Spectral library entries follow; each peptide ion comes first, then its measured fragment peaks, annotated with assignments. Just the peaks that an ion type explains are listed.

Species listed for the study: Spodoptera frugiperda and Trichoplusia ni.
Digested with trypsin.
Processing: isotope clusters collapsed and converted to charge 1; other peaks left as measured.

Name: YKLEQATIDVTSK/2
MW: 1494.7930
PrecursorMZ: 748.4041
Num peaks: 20
129.102 99 y1-H2O
130.086 6 y1-NH3
136.076 34 immonium Y
147.113 6 y1
234.145 18 y2
292.167 34 b2
335.193 30 y3
387.244 10 b3-H2O
405.251 31 b3
434.265 11 y4
534.291 10 b4
549.292 29 y5
666.866 18 y12++
763.419 15 y7
834.457 35 y8
962.525 13 y9
1062.530 13 b9
1091.553 61 y10
1204.651 100 y11
1495.802 79 parent
ID confidence: 0.99

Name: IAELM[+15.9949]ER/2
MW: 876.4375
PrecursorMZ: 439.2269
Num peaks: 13
157.134 34 a2
175.119 13 y1
185.129 32 b2
304.163 4 y2
314.172 3 b3
387.199 4 y3-CH4SO
451.200 9 y3
500.285 17 y4-CH4SO
564.281 23 y4
629.326 70 y5-CH4SO
693.324 67 y5
700.364 100 y6-CH4SO
764.361 99 y6
ID confidence: 0.99

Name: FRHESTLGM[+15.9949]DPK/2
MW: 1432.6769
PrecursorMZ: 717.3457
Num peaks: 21
129.103 6 y1-H2O
147.113 6 y1
226.156 12 y2-H2O
244.166 85 y2
287.152 3 b2-NH3
304.176 3 b2
570.277 2 b4
595.766 4 b10++
708.837 3 parent-NH3++
758.355 1 b6
843.450 3 a7
864.417 1 y8
871.443 3 b7
928.461 2 b8
929.464 3 y9-CH4SO
1011.503 4 b9-CH4SO
1126.529 100 b10-CH4SO
1130.517 4 y10
1172.509 5 b10-H2O
1190.528 72 b10
1433.685 81 parent
ID confidence: 0.99

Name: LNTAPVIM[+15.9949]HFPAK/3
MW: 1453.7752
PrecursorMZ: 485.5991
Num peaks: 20
129.102 14 y1-H2O
130.086 3 y1-NH3
147.113 15 y1
211.107 8 b2-NH3
218.150 3 y2
228.135 15 b2
311.170 8 b3-H2O
315.204 17 y3
329.183 5 b3
462.272 5 y4
563.810 4 y10++
599.330 9 y5
741.379 13 internal PVIM[+15.9949]HF
746.370 5 y6
795.452 11 y7-CH4SO
856.457 45 b8
859.454 18 y7
958.527 5 y8
991.578 36 y9-CH4SO
1055.571 100 y9
ID confidence: 0.99